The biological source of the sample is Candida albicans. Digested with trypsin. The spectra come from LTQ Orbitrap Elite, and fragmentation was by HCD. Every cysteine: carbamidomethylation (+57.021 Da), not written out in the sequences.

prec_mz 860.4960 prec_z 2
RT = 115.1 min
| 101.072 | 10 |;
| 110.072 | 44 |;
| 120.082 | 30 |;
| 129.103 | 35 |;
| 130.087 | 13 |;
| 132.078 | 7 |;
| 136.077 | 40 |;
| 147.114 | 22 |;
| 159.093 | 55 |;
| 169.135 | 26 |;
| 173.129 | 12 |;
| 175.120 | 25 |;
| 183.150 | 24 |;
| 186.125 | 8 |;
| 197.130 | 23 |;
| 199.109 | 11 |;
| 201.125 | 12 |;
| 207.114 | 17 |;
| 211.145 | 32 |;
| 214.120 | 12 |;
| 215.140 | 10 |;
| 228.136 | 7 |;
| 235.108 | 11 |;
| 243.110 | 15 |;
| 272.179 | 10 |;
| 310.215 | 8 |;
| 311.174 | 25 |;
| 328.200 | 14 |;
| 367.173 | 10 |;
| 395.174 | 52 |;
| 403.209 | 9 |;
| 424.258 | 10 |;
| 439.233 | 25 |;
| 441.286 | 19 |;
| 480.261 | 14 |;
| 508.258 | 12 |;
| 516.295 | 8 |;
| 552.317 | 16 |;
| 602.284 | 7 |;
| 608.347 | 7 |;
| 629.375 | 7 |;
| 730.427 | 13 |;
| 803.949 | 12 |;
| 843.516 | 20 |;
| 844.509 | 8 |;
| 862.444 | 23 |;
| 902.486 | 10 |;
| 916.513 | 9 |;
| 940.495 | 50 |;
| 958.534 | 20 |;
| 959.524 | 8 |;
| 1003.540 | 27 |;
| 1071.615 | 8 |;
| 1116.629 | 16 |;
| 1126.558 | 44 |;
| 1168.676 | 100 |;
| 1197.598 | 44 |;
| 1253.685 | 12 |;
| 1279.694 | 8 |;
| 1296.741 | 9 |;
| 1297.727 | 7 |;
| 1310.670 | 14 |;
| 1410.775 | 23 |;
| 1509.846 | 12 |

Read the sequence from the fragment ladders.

The precursor's neutral mass is 1718.977 Da, given m/z 860.4960 and charge 2+.

Reading the y ions from the C-terminus, with water plus a proton (19.018) as the start:
y1 175.120: +156.102 = R
y3 403.209: +228.089 = possibly M + P, or N + N (order not shown)
y4 516.295: +113.086 = L/I
y5 629.375: +113.080 = L/I
y6 730.427: +101.052 = T
y7 843.516: +113.089 = L/I
y8 958.534: +115.018 = D
y9 1071.615: +113.081 = L/I
y10 1168.676: +97.061 = P
y11 1296.741: +128.065 = Q
y12 1410.775: +114.034 = N
y13 1509.846: +99.071 = V
Going from the last y ion to the whole peptide (MH+): 210.14 = possibly L/I + P (order not shown)

b-ion ladder, read starting at the N-terminus, from a single proton (1.007):
b2 211.145: +210.138 = possibly L/I + P (order not shown)
b3 310.215: +99.070 = V
b4 424.258: +114.043 = N
b5 552.317: +128.059 = Q

From these steps alone: <gap 210.138>VNQPLDLTLL<gap 228.089>R. Any L could be I.

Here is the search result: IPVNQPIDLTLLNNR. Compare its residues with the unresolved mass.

IP weighs 210.137, for the gap of 210.138.
NN weighs 228.086, for the gap of 228.089.
Its calculated mass is 1718.968 Da, and the precursor gives 1718.977.

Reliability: 99%
Peak labels:
y1: 175.120
y3: 403.209
y4: 516.295
y5: 629.375
y6: 730.427
y7: 843.516
y8: 958.534
y9: 1071.615
y10: 1168.676
y11: 1296.741
y12: 1410.775
y13: 1509.846
y14^2: 803.949
b2: 211.145
b3: 310.215
b4: 424.258
b5: 552.317
y11-NH3: 1279.694
a2: 183.150
internal PVN: 311.174
internal PVNQ: 439.233
Imm-Q: 101.072